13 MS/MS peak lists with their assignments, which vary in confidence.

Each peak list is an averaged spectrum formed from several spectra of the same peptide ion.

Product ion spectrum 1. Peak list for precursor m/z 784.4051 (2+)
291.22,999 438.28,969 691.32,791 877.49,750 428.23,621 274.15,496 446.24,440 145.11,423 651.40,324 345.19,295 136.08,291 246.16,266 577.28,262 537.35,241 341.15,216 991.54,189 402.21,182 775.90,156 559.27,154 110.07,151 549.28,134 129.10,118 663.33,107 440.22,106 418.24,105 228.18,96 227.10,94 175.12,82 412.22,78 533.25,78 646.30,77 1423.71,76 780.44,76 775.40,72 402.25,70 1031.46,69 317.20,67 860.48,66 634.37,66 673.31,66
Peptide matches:
* [iTRAQ4plex]-EATMNPENVFK[iTRAQ4plex] 0.99
Calculated mass: 1566.7956 Da
Fragment matches: intact tag at 145.11, internal PE at 227.10, a1 at 246.16, b1 at 274.15, y1 at 291.22, a2 at 317.20, internal NPE at 341.15, b2 at 345.19, a3 at 418.24, b3-H2O at 428.23, y2 at 438.28, internal PENV at 440.22, b3 at 446.24, y3 at 537.35, a4 at 549.28, b4-H2O at 559.27, b4 at 577.28, y4-NH3 at 634.37, y4 at 651.40, a5 at 663.33, b5-H2O at 673.31, b5 at 691.32, precursor-H2O^2 at 775.40, precursor-NH3^2 at 775.90, y5 at 780.44, y6 at 877.49, y7 at 991.54, b8 at 1031.46

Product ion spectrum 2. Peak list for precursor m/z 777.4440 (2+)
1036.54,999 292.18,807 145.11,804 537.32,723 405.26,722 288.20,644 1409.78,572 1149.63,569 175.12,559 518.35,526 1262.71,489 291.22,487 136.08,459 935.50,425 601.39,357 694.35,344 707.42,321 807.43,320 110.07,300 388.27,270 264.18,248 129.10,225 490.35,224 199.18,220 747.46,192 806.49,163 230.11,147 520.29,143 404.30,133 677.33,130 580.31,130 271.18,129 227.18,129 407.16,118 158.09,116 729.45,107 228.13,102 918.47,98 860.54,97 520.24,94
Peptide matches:
* [iTRAQ4plex]-FLLTQINYELR 0.99
Calculated mass: 1552.8735 Da
Fragment matches: imm(Y) at 136.08, intact tag at 145.11, y1-NH3 at 158.09, y1 at 175.12, internal LL-CO at 199.18, internal LL at 227.18, internal IN at 228.13, internal TQ at 230.11, a1 at 264.18, y2-NH3 at 271.18, y2 at 288.20, b1 at 292.18, b2 at 405.26, internal NYE at 407.16, a3 at 490.35, b3 at 518.35, internal INYE at 520.24, y4 at 580.31, b4-H2O at 601.39, y5-NH3 at 677.33, y5 at 694.35, b5-H2O at 729.45, b5 at 747.46, y6 at 807.43, b6 at 860.54, y7-NH3 at 918.47, y7 at 935.50, y8 at 1036.54, y9 at 1149.63, y10 at 1262.71

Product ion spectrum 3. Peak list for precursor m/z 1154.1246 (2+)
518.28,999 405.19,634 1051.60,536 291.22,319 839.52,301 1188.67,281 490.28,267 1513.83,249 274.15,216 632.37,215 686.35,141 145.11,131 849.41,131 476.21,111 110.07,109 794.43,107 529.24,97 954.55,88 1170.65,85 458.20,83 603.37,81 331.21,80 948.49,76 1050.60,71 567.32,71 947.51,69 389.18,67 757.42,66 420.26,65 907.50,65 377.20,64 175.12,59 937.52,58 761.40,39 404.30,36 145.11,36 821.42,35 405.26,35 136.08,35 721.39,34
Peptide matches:
* [iTRAQ4plex]-EMILYPIDHPDK[iTRAQ4plex]FEK[iTRAQ4plex] 0.99
Calculated mass: 2306.2346 Da
Fragment matches: imm(H) at 110.07, imm(Y) at 136.08, intact tag at 145.11, b1 at 274.15, y1 at 291.22, a2 at 377.20, b2 at 405.19, y2 at 420.26, a3 at 490.28, b3 at 518.28, y3 at 567.32, y10^2 at 757.42, internal PDK[iTRAQ4plex]FE at 761.40, b5 at 794.43, y4 at 839.52, y5-NH3 at 937.52, y5 at 954.55, y6 at 1051.60, y7-H2O at 1170.65, y7 at 1188.67, y10 at 1513.83

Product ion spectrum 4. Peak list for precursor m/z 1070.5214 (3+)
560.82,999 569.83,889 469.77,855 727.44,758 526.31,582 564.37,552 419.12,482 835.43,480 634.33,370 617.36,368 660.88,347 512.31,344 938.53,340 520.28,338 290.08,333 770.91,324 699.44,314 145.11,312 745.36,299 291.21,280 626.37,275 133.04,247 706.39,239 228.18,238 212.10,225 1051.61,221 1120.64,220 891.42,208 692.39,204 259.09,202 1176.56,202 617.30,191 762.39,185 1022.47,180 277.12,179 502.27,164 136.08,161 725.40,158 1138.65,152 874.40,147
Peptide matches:
* [iTRAQ4plex]-FK[iTRAQ4plex]YPNLSLC[Carbamidomethyl]EELFEEMEQNK[iTRAQ4plex]DN 0.99
Calculated mass: 3208.5422 Da
Fragment matches: imm(C(cam)) at 133.04, imm(Y) at 136.08, intact tag at 145.11, internal PN at 212.10, internal EE at 259.09, internal FE at 277.12, internal C[Carbamidomethyl]E at 290.08, internal C[Carbamidomethyl]EE at 419.12, b5^2 at 469.77, y3-H2O at 502.27, y3 at 520.28, b6^2 at 526.31, b7-H2O^2 at 560.82, b2 at 564.37, b7^2 at 569.83, y4-NH3 at 617.30, b8-H2O^2 at 617.36, b8^2 at 626.37, y4 at 634.33, a3 at 699.44, b9^2 at 706.39, b3 at 727.44, y5-NH3 at 745.36, y5 at 762.39, b10^2 at 770.91, b11^2 at 835.43, y6-NH3 at 874.40, y6 at 891.42, b5 at 938.53, y7 at 1022.47, b6 at 1051.61, b7-H2O at 1120.64, b7 at 1138.65

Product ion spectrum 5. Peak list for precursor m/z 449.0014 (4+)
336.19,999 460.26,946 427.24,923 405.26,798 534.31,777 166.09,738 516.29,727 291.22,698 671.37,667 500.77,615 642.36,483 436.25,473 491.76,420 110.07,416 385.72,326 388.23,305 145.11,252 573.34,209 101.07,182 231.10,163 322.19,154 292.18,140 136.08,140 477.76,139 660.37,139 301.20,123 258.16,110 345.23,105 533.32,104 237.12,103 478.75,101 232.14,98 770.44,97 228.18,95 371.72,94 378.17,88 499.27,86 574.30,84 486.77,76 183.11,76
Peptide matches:
* [iTRAQ4plex]-FIEHVTEFLQNK[iTRAQ4plex] 0.99
Calculated mass: 1791.9763 Da
Fragment matches: imm(Q) at 101.07, imm(H) at 110.07, intact tag at 145.11, internal TE at 231.10, y1 at 291.22, b1 at 292.18, b4^2 at 336.19, internal TEF at 378.17, b5^2 at 385.72, y2-NH3 at 388.23, b2 at 405.26, b6-H2O^2 at 427.24, b6^2 at 436.25, b7-H2O^2 at 491.76, b7^2 at 500.77, b3-H2O at 516.29, y3 at 533.32, b3 at 534.31, b8^2 at 574.30, b4 at 671.37, b5 at 770.44

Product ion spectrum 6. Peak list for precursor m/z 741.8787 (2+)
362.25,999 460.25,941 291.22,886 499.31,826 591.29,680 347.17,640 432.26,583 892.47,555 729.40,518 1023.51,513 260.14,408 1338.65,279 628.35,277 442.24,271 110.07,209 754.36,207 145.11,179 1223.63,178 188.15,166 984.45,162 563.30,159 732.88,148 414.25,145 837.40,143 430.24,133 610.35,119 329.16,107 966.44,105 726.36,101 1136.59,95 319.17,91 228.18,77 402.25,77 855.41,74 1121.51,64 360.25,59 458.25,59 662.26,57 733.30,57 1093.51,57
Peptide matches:
* [iTRAQ4plex]-DSIMYTEHAK[iTRAQ4plex] 0.99
Calculated mass: 1481.7428 Da
Fragment matches: imm(H) at 110.07, intact tag at 145.11, b1 at 260.14, y1 at 291.22, a2 at 319.17, b2-H2O at 329.16, b2 at 347.17, y2 at 362.25, a3 at 432.26, b3-H2O at 442.24, b3 at 460.25, y3 at 499.31, a4 at 563.30, b4 at 591.29, y4-H2O at 610.35, y4 at 628.35, a5 at 726.36, y5 at 729.40, precursor-H2O^2 at 732.88, b5 at 754.36, b6-H2O at 837.40, b6 at 855.41, y6 at 892.47, b7-H2O at 966.44, b7 at 984.45, y7 at 1023.51, a8 at 1093.51, b8 at 1121.51, y8 at 1136.59, y9 at 1223.63

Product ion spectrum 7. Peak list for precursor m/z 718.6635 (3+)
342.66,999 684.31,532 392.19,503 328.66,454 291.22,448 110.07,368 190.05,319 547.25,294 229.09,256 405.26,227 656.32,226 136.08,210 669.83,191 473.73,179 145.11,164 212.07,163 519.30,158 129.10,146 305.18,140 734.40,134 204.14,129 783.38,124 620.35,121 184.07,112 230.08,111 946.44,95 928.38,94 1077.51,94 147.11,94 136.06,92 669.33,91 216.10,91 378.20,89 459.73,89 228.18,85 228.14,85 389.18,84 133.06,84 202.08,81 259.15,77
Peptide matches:
* [iTRAQ4plex]-EDTGHVYMNNDNTNNK[iTRAQ4plex] 0.99
Calculated mass: 2152.9687 Da
Fragment matches: imm(H) at 110.07, imm(Y) at 136.08, intact tag at 145.11, internal ND-CO at 202.08, internal NT at 216.10, internal NN at 229.09, internal ND at 230.08, y1 at 291.22, b5^2 at 342.66, b2 at 389.18, b6^2 at 392.19, y2 at 405.26, b7^2 at 473.73, y3 at 519.30, b4 at 547.25, y4 at 620.35, a5 at 656.32, b5 at 684.31, y5 at 734.40, b6 at 783.38, b7 at 946.44, precursor^2 at 1077.51

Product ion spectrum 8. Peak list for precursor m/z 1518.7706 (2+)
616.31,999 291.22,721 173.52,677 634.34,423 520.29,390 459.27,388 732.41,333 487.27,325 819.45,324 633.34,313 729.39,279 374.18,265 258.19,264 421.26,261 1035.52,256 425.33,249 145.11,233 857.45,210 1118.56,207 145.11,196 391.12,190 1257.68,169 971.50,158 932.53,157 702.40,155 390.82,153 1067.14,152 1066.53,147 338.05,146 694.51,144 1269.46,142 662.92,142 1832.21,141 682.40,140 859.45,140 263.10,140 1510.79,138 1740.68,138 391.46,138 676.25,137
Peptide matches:
* [iTRAQ4plex]-DNLELQNFLQNC[Carbamidomethyl]QELTLWINDK[iTRAQ4plex] 0.99
Calculated mass: 3035.5266 Da
Fragment matches: intact tag at 145.11, y1 at 291.22, b2 at 374.18, a3 at 459.27, b3 at 487.27, y3 at 520.29, b4 at 616.31, b5 at 729.39, y5 at 819.45, b6 at 857.45, y6 at 932.53, b7 at 971.50, b8 at 1118.56

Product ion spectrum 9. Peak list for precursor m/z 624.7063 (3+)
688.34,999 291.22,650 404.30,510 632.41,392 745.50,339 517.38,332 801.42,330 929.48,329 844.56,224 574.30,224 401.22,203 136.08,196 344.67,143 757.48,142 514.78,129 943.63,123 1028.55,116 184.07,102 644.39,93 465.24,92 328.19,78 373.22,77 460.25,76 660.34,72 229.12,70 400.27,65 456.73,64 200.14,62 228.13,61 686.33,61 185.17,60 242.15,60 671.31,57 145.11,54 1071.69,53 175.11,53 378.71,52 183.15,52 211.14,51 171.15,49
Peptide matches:
* [iTRAQ4plex]-DLSNNIQVVLDLLK[iTRAQ4plex] 0.99
Calculated mass: 1871.0971 Da
Fragment matches: intact tag at 145.11, internal NI-CO at 200.14, internal NI at 228.13, internal LD at 229.12, internal IQ at 242.15, y1 at 291.22, internal VLD at 328.19, b2 at 373.22, y2 at 404.30, b3 at 460.25, y3 at 517.38, b4 at 574.30, y4 at 632.41, a5 at 660.34, b5-NH3 at 671.31, b5 at 688.34, y5 at 745.50, b6 at 801.42, y6 at 844.56, b7 at 929.48, y7 at 943.63, b8 at 1028.55, y8 at 1071.69

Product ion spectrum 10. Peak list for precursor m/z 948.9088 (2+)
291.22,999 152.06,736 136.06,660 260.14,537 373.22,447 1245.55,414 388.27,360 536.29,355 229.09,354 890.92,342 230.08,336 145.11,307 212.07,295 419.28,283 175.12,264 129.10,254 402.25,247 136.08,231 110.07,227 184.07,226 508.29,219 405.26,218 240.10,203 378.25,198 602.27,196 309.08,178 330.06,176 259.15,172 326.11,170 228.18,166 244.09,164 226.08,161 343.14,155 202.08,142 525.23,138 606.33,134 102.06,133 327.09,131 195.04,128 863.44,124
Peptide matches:
* [iTRAQ4plex]-DIYS[Phospho]SEDEQNNSK[iTRAQ4plex] 0.50
* [iTRAQ4plex]-DIYSS[Phospho]EDEQNNSK[iTRAQ4plex] 0.45
Fragment matches (first sequence): imm(E) at 102.06, imm(Y) at 136.08, intact tag at 145.11, b1 at 260.14, y1 at 291.22, b2 at 373.22, y2 at 378.25, a3 at 508.29, b3 at 536.29, y4 at 606.33, y6 at 863.44

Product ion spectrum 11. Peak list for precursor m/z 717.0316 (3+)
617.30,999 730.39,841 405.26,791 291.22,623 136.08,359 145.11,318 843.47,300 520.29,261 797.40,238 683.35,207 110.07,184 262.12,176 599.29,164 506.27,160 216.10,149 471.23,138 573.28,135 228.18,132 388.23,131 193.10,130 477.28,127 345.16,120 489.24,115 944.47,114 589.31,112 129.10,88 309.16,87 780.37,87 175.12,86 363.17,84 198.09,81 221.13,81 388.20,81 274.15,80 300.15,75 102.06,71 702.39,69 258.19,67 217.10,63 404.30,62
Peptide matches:
* [iTRAQ4plex]-ENTQIIFNTFNYDNK[iTRAQ4plex] 0.99
Calculated mass: 2148.0731 Da
Fragment matches: imm(E) at 102.06, imm(Y) at 136.08, intact tag at 145.11, internal NT-H2O at 198.09, internal NT at 216.10, internal FN at 262.12, b1 at 274.15, y1 at 291.22, internal FNT-H2O at 345.16, internal FNT at 363.17, b2 at 388.20, y2-NH3 at 388.23, y2 at 405.26, b3-H2O at 471.23, b3 at 489.24, y3 at 520.29, a4 at 589.31, b4-H2O at 599.29, b4 at 617.30, y4 at 683.35, a5 at 702.39, b5 at 730.39, y5-NH3 at 780.37, y5 at 797.40, b6 at 843.47, y6 at 944.47

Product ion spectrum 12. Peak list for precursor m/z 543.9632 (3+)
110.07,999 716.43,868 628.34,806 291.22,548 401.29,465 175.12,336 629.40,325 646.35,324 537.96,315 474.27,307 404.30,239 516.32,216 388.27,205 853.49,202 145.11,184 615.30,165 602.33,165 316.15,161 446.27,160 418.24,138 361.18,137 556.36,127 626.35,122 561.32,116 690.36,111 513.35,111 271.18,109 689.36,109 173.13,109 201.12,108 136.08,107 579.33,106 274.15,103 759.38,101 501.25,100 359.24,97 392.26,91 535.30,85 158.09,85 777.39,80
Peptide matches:
* [iTRAQ4plex]-ESLATMHSLDIIR 0.99
Calculated mass: 1628.8678 Da
Fragment matches: imm(H) at 110.07, intact tag at 145.11, y1-NH3 at 158.09, internal SL-CO at 173.13, y1 at 175.12, internal SL at 201.12, y2-NH3 at 271.18, b1 at 274.15, internal SLD at 316.15, b2 at 361.18, y3 at 401.29, y7-H2O^2 at 418.24, a3 at 446.27, b3 at 474.27, b8^2 at 501.25, y4 at 516.32, precursor-H2O^3 at 537.96, b10^2 at 615.30, y11-H2O^2 at 626.35, b5-H2O at 628.34, y5 at 629.40, b5 at 646.35, y6 at 716.43, b6-H2O at 759.38, b6 at 777.39, y7 at 853.49

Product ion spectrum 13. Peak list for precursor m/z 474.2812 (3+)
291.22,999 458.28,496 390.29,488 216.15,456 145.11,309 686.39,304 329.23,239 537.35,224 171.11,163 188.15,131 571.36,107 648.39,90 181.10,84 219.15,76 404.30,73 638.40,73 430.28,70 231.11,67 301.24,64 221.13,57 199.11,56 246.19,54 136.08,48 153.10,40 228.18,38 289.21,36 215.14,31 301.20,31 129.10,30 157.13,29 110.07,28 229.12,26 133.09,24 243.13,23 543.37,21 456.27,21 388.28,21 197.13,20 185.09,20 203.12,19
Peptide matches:
* [iTRAQ4plex]-AIELDPTFVK[iTRAQ4plex] 0.99
Calculated mass: 1419.8217 Da
Fragment matches: intact tag at 145.11, internal PT-CO at 171.11, internal PT-H2O at 181.10, a1 at 188.15, internal PT at 199.11, internal IE-CO at 215.14, b1 at 216.15, internal LD at 229.12, internal IE at 243.13, y1 at 291.22, a2 at 301.24, b2 at 329.23, y2 at 390.29, a3 at 430.28, b3 at 458.28, y3 at 537.35, a4 at 543.37, b4 at 571.36, y4 at 638.40, b5 at 686.39

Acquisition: Sample from Plasmodium falciparum. The experiment used HCD for fragmentation.